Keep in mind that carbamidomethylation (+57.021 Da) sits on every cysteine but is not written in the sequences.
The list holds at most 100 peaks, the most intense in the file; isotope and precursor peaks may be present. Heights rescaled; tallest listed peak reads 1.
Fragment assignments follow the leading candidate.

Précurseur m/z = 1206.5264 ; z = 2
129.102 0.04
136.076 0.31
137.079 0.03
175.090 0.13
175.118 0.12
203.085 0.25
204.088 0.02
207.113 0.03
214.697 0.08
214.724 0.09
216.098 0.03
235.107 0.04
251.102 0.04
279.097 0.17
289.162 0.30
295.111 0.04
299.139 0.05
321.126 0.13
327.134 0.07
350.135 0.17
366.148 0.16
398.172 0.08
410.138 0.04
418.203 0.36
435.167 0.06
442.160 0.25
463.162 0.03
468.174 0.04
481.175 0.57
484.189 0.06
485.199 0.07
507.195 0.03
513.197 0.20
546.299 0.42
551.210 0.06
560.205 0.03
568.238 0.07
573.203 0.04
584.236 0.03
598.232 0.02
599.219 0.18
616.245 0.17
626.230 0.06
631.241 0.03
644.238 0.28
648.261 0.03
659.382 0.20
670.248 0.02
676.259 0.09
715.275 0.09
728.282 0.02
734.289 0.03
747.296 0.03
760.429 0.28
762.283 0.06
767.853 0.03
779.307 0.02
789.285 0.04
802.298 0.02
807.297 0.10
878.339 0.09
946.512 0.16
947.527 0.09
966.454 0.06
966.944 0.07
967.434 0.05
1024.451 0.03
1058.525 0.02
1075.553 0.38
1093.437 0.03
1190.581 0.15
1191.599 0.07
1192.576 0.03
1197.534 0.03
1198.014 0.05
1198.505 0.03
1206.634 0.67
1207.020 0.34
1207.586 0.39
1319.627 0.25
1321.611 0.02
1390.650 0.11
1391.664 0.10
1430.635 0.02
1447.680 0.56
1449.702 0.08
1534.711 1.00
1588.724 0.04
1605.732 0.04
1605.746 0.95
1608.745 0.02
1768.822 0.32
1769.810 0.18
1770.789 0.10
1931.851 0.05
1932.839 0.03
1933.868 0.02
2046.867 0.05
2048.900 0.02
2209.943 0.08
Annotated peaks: y1 +R = 175.118 | y2 +N = 289.162 | y3 +E = 418.203 | y4 +K = 546.299 | y5 +L = 659.382 | y6 +T = 760.429 | y7 +W = 946.512 | y8 +E = 1075.553 | y9 +D = 1190.581 | y10 +E = 1319.627 | y11 +A = 1390.650 | y12 +G = 1447.680 | y13 +S = 1534.711 | y13++ = 767.853 | y14 +A = 1605.746 | y15 +Y = 1768.822 | y16++ +Y = 966.454 | y18 +YD = 2209.943 | b2 +MA = 203.085 | b3 +Y = 366.148 | b4 +D = 481.175 | b5 +Y = 644.238 | b6 +Y = 807.297 | b7 +A = 878.339 | b10 +SGA = 1093.437 | y8-NH3 = 1058.525 | y14-NH3 = 1588.724 | b4-H2O = 463.162 | b5-H2O = 626.230 | b6-H2O = 789.285 | a2 = 175.090 | a5 = 616.245 | a6 = 779.307 | prec-H2O++ = 1197.534 | prec-NH3++ = 1198.014 | int(AY-CO) = 207.113 | int(ASG) = 216.098 | int(AY) = 235.107 | int(YD-CO) = 251.102 | int(YD) = 279.097 | int(YY-CO) = 299.139 | int(YY) = 327.134 | int(AYD) = 350.135 | int(YYA) = 398.172 | int(YDY) = 442.160 | int(YYAS) = 485.199 | int(AYDY) = 513.197 | imm. Y = 136.076 | imm. Y 13C = 137.079 | b2 13C = 204.088 | y11 13C = 1391.664 | y15 13C = 1769.810
Sequences that fit:
1. MAYDYYASGAEDEWTLKENR (confidence 99%)
Mods: none
Molecular formula: C106H150N26O37S
Calculated monoisotopic mass: 2411.0376 Da
Precursor error: +0.3 ppm
Bond coverage: 18 of 19
Protein: (S)-2-hydroxy-acid oxidase (LOC100842068, I1GMI4)
Position in protein: 21-40
Neutral mass: 2411.038 Da
Residues the ladder does not order: M1-A2

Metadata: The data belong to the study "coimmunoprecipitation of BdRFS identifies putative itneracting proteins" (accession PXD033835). Taxonomy: Brachypodium distachyon. Conditions of this sample: material: leaf; health: healthy; extract: co-immunoprecipitation eluate, in-gel trypsin digest. Cleavage enzyme: trypsin. These spectra were measured on Q Exactive HF. Processing: isotope clusters collapsed and converted to charge 1; other peaks left as measured.